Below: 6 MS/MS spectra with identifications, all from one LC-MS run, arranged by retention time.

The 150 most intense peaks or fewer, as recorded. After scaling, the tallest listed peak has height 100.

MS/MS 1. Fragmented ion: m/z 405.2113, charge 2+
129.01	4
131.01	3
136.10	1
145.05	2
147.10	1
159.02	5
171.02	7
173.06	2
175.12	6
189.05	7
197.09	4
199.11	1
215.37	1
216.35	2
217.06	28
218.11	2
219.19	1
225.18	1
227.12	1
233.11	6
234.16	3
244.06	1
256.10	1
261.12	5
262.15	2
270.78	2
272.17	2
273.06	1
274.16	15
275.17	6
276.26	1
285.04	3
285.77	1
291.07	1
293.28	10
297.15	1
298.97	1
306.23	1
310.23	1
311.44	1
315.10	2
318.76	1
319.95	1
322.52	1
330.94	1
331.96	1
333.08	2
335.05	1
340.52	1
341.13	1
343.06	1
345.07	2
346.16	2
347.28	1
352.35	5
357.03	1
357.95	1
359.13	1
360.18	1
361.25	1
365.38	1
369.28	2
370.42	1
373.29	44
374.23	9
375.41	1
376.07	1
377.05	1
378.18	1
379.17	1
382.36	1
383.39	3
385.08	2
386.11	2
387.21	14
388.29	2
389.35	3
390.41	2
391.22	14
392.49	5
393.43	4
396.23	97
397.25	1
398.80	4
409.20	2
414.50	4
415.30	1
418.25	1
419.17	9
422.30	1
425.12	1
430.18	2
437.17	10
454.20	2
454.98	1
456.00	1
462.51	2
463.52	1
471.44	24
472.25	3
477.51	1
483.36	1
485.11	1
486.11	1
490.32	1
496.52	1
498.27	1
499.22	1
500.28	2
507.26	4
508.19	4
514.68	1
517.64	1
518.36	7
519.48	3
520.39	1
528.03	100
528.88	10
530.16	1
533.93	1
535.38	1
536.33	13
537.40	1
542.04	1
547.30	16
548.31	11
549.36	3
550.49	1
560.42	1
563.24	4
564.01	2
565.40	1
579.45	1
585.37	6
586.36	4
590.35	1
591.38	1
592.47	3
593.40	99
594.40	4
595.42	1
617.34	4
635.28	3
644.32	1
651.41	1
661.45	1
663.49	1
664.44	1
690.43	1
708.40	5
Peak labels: 593.40 -> y5, 396.23 -> p-H2O²⁺, 373.29 -> y3, 217.06 -> b2, 274.16 -> b3 or y2, 536.33 -> y4, 437.17 -> b4, 374.23 -> y3 13C, 419.17 -> b4-H2O, 189.05 -> a2, 175.12 -> y1, 708.40 -> y6, 617.34 -> b6-H2O, 594.40 -> y5 13C, 635.28 -> b6, 409.20 -> a4, 537.40 -> y4 13C
Rank 1: TDGYVVR
Confidence: 0.99

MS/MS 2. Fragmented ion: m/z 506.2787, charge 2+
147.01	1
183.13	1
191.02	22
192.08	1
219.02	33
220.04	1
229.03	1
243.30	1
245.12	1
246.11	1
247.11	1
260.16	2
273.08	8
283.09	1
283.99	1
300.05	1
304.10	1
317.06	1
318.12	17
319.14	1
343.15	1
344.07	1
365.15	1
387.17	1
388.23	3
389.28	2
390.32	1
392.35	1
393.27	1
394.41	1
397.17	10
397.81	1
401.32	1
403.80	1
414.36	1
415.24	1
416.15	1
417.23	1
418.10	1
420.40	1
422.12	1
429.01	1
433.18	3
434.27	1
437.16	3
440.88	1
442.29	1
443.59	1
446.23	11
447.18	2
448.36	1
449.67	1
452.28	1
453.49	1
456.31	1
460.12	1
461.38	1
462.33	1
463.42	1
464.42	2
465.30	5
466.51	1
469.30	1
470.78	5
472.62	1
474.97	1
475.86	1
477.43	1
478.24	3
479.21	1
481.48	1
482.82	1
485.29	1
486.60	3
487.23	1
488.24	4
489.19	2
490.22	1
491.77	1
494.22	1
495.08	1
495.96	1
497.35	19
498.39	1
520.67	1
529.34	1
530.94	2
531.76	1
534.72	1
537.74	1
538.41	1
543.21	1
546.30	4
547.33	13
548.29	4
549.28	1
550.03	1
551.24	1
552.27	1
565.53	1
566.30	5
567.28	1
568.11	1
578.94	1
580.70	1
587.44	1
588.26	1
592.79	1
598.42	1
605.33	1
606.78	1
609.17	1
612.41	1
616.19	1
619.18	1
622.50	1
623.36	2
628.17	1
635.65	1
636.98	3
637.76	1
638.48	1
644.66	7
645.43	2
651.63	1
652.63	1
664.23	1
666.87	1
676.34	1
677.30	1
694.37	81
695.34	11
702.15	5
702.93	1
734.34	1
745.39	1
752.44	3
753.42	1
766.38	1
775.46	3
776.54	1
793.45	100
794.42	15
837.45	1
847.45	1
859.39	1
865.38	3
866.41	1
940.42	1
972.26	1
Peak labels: 793.45 -> y7, 694.37 -> y6, 219.02 -> b2, 191.02 -> a2, 497.35 -> p-H2O²⁺, 318.12 -> b3, 794.42 -> y7 13C, 547.33 -> y5, 446.23 -> y4, 695.34 -> y6 13C, 397.17 -> y7²⁺, 465.30 -> b4, 566.30 -> b5, 470.78 -> y8²⁺, 865.38 -> b8, 388.23 -> y7-H2O²⁺, 775.46 -> y7-H2O, 437.16 -> a4, 752.44 -> b7, 260.16 -> y2, 447.18 -> y4 13C, 567.28 -> b5 13C, 866.41 -> b8 13C, 776.54 -> y7-H2O 13C, 753.42 -> b7 13C
Rank 1: AFVFTGELK
Confidence: 0.99

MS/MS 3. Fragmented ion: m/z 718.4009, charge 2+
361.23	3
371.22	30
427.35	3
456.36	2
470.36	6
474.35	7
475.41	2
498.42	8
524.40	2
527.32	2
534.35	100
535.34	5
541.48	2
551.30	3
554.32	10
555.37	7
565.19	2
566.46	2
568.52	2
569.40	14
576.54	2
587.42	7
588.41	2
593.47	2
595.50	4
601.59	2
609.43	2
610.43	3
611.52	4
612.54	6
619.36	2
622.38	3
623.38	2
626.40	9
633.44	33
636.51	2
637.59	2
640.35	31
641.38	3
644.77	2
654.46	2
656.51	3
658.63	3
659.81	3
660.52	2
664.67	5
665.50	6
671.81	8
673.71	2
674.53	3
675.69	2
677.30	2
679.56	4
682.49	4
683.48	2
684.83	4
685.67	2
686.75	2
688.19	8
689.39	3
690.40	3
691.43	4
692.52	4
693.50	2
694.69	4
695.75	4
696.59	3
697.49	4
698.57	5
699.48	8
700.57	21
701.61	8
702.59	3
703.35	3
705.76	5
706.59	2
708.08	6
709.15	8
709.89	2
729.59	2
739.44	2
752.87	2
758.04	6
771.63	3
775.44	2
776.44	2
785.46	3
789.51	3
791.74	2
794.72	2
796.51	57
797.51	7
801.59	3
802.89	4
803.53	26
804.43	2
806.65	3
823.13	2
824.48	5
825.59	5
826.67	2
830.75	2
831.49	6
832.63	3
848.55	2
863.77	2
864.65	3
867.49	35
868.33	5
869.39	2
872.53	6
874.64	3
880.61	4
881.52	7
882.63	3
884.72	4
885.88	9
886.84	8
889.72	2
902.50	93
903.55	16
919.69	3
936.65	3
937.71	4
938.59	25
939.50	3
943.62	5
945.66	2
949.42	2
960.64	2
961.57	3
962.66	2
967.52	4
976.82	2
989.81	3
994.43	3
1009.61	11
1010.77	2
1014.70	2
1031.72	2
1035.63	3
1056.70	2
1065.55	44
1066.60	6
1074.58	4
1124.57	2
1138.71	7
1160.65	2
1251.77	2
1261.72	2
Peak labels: 534.35 -> y4, 902.50 -> b9, 796.51 -> y6, 1065.55 -> b10, 867.49 -> y7, 633.44 -> y5, 640.35 -> b7, 371.22 -> y3, 803.53 -> b8, 938.59 -> y8, 903.55 -> b9 13C, 569.40 -> b6, 1009.61 -> y9, 626.40 -> y11²⁺, 498.42 -> b5, 797.51 -> y6 13C, 1138.71 -> y10, 1066.60 -> b10 13C, 868.33 -> y7 13C, 535.34 -> y4 13C, 939.50 -> y8 13C, 622.38 -> b7-H2O, 641.38 -> b7 13C, 427.35 -> b4, 785.46 -> b8-H2O, 1261.72 -> b12, 804.43 -> b8 13C, 1010.77 -> y9 13C, 1251.77 -> y11
Rank 1: ALLEAAAYVYPVR
Confidence: 0.99

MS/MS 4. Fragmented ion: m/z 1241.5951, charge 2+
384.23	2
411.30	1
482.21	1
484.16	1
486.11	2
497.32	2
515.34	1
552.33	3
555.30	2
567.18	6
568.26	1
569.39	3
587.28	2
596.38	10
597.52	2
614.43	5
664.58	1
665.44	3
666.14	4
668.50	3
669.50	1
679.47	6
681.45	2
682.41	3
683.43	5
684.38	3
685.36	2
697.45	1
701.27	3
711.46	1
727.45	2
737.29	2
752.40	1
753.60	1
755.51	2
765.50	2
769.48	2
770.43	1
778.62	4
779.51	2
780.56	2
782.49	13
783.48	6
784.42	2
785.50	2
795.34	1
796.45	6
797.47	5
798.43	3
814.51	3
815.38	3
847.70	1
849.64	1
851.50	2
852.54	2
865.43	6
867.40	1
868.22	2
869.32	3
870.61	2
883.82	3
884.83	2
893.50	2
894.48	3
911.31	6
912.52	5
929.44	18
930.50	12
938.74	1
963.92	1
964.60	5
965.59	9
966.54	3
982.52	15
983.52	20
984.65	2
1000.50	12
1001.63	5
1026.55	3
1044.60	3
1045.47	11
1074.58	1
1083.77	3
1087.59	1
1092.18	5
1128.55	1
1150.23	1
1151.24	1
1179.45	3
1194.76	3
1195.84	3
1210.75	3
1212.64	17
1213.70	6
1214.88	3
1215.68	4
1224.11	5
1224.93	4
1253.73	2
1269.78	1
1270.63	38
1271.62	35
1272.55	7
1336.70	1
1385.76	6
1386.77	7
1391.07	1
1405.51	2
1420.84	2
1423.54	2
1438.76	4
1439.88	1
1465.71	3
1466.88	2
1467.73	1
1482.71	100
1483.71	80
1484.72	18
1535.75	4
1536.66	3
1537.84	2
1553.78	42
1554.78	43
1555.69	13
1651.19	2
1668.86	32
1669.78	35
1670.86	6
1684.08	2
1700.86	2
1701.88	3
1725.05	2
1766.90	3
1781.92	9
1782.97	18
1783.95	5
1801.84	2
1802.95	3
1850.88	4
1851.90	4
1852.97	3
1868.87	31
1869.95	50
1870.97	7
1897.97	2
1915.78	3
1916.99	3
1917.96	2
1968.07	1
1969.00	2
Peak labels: 1482.71 -> y13, 1483.71 -> y13 13C, 1554.78 -> y14 13C, 1553.78 -> y14, 1270.63 -> y11, 1271.62 -> y11 13C, 1669.78 -> y15 13C, 1668.86 -> y15, 1868.87 -> y17, 983.52 -> b9-NH3, 929.44 -> y8 or b8, 1212.64 -> b11, 982.52 -> b9-H2O, 782.49 -> y7, 1000.50 -> b9, 596.38 -> b5-H2O, 1781.92 -> y16, 1213.70 -> b11 13C, 783.48 -> y7 13C, 1385.76 -> y12, 796.45 -> b7-H2O, 1001.63 -> b9 13C, 683.43 -> b6-H2O, 1092.18 -> y20²⁺, 614.43 -> b5, 1850.88 -> y17-H2O, 1438.76 -> b13, 1465.71 -> y13-NH3, 1044.60 -> y9, 1026.55 -> y9-H2O, 814.51 -> b7, 1701.88 -> b15 13C, 1915.78 -> b17, 701.27 -> b6, 597.52 -> b5-H2O 13C, 1700.86 -> b15, 1466.88 -> y13-NH3 13C, 1439.88 -> b13 13C
Rank 1: WLNTVSLDAPDPEDFTNGTYVK
Confidence: 0.99

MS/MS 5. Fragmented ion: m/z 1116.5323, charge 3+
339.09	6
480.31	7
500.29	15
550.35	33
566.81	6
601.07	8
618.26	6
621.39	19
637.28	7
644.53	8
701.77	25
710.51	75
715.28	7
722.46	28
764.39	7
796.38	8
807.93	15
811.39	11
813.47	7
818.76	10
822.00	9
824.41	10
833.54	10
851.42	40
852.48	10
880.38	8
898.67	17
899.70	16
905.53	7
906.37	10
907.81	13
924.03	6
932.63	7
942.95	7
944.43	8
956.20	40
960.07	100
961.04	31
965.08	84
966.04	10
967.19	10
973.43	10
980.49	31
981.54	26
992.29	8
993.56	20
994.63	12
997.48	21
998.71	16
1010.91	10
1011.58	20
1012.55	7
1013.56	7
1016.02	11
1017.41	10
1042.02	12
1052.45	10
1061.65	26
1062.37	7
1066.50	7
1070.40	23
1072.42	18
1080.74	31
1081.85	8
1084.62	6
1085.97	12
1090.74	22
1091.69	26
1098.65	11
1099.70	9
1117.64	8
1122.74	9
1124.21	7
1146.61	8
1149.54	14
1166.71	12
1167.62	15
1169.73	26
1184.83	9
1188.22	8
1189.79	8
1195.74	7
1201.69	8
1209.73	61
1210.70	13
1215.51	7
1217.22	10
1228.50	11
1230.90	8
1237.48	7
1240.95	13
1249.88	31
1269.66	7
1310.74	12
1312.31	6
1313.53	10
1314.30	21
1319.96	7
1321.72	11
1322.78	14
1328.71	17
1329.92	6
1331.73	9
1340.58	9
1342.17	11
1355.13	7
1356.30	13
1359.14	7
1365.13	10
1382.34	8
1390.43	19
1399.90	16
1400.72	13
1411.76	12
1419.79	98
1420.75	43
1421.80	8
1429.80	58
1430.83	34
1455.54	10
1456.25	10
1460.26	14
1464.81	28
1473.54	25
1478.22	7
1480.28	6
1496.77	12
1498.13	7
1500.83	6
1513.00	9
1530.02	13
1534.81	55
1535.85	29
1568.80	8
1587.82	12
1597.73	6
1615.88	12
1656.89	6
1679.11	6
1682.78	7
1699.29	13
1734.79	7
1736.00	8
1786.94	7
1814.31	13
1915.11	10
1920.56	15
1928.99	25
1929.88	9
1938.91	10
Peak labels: 960.07 -> y17²⁺, 1419.79 -> y12, 965.08 -> b19²⁺, 710.51 -> b7, 1209.73 -> y10, 1429.80 -> b14, 1534.81 -> y13, 1420.75 -> y12 13C, 851.42 -> y7, 956.20 -> b19-H2O²⁺, 1430.83 -> b14 13C, 550.35 -> y4, 980.49 -> y8, 1535.85 -> y13 13C, 722.46 -> y6, 1928.99 -> b19, 1473.54 -> b28²⁺, 1070.40 -> b21²⁺, 1011.58 -> b10, 993.56 -> b10-H2O, 621.39 -> y5, 1328.71 -> b13, 898.67 -> b18-H2O²⁺, 1399.90 -> b27²⁺, 1322.78 -> y11, 1530.02 -> b29²⁺, 907.81 -> b18²⁺, 1210.70 -> y10 13C, 994.63 -> b10-H2O 13C, 1310.74 -> b13-H2O or y24-H2O²⁺, 1411.76 -> y26²⁺ or b14-H2O, 811.39 -> b8, 1098.65 -> b11, 1010.91 -> y18²⁺, 852.48 -> y7 13C, 1184.83 -> b23²⁺, 1929.88 -> b19 13C, 1099.70 -> b11 13C, 1734.79 -> y15, 1319.96 -> y24²⁺, 1013.56 -> b20²⁺, 1682.78 -> b17-H2O, 1195.74 -> b12-H2O, 1012.55 -> b10 13C, 1480.28 -> y27²⁺
Rank 1: ISMGHIATTVSDDTPSSLDPLTQEETAFLDR
Confidence: 0.99

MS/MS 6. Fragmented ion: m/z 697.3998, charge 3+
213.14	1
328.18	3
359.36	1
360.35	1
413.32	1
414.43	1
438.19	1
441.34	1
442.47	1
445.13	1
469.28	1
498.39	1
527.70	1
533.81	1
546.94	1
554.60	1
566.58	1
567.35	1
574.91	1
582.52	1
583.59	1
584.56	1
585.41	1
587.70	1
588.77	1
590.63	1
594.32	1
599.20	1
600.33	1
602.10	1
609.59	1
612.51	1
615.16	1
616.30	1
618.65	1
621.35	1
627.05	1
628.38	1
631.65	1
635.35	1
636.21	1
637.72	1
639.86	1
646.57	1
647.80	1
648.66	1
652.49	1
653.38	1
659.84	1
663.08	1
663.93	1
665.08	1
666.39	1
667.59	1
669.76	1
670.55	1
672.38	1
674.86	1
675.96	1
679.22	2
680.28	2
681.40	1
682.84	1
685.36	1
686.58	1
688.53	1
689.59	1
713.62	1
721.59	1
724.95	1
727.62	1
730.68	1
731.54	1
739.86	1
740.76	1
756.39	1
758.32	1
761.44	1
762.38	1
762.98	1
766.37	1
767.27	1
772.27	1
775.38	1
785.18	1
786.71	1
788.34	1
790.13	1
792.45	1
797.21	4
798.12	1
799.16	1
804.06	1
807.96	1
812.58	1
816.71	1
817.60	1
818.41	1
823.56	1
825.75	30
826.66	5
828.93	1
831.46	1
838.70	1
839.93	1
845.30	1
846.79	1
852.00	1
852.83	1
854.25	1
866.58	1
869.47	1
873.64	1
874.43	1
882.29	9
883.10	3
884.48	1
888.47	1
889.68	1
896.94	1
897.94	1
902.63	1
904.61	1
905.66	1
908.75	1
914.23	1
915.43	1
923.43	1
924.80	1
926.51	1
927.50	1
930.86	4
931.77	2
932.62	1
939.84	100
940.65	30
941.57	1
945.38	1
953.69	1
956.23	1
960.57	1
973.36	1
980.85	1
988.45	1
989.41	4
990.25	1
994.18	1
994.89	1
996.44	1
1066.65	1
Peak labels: 939.84 -> y17²⁺, 825.75 -> y15²⁺, 882.29 -> y16²⁺, 797.21 -> y14²⁺, 989.41 -> y18²⁺, 328.18 -> b3
Rank 1: LVDLGNTVLVVEHNLDVIK
Confidence: 0.90

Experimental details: Sample conditions: run type: fraction series; organism: Methanosaeta and Candidatus Velamenicoccus archaeovorus (enrichment culture); material: cells; medium: methanogenic medium with limonene as carbon source; extract: 10 000 S pellet (10kS cells); fraction: gel slice 01. The protease used was trypsin. Fragment spectra were generated by CID and measured on LTQ Orbitrap Velos. Low-resolution MS/MS; allow 0.5 m/z on fragment masses.